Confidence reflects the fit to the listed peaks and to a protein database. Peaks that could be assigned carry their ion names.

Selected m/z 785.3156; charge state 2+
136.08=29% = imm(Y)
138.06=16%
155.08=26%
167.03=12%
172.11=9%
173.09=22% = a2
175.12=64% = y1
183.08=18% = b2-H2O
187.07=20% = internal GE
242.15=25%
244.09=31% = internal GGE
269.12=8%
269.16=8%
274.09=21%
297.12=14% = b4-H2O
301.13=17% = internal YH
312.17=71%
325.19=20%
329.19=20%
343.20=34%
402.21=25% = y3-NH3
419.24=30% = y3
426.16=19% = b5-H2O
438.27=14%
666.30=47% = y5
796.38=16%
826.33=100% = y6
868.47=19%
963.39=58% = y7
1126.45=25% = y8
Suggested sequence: EAGGEYHC[Carbamidomethyl]SC[Carbamidomethyl]PFR
Estimated probability: 0.99
Close rivals: -
Modifications: carbamidomethylation on C8 and carbamidomethylation on C10 | Formula: C65H92N20O22S2 | Precursor mass error: +1.9 ppm | Intensity explained: 62% | Bonds covered: 6 of 12 | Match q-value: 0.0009 | Observed mass: 1568.617 Da

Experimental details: The biological material was derived from Equus caballus. Experimental condition: material: synovial fluid; health: osteochondrosis; extract: ProteoMiner low-abundance protein enrichment, on-bead tryptic digest. The protease used was trypsin. Instrument for these spectra: Q Exactive.